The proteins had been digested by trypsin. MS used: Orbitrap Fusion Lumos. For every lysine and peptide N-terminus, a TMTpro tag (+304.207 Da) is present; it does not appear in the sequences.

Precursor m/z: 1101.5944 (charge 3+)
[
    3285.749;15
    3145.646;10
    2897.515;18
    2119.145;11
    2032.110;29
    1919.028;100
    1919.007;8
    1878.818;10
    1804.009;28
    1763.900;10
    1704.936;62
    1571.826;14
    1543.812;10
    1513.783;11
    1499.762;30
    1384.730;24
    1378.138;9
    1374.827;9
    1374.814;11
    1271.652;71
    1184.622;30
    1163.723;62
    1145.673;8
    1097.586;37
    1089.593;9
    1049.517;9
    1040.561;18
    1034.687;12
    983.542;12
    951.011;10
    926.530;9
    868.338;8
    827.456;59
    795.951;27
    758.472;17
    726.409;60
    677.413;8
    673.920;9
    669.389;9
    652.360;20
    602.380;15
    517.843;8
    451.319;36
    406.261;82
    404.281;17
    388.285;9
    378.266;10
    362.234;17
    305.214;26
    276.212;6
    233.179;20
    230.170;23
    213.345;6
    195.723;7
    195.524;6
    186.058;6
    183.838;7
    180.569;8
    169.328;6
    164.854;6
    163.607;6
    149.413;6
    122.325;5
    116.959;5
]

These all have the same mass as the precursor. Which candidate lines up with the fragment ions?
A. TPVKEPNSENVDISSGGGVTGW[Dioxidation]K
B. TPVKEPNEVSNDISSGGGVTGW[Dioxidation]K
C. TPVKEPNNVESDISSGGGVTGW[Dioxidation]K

Option A: TPVKEPNSENVDISSGGGVTGW[Dioxidation]K. Totals of matched b and y ions: 25 for A, 23 for B and 23 for C.

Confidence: probable, 90%
Fragment annotation: 305.214 (intact tag), 378.266 (a1+), 406.261 (b1+), 451.319 (y1+), 517.843 (b4++), 602.380 (b3+), 652.360 (y2-NH3+), 669.389 (y2+), 726.409 (y3+), 758.472 (internal PVKE), 795.951 (b9++), 827.456 (y4+), 926.530 (y5+), 951.011 (b12-H2O++), 983.542 (y6+), 1034.687 (b4+), 1040.561 (y7+), 1097.586 (y8+), 1163.723 (b5+), 1184.622 (y9+), 1271.652 (y10+), 1374.827 (b7+), 1384.730 (y11+), 1499.762 (y12+), 1704.936 (b10+), 1804.009 (b11+), 1919.028 (b12+), 2032.110 (b13+), 2119.145 (b14+), 2897.515 (y22+)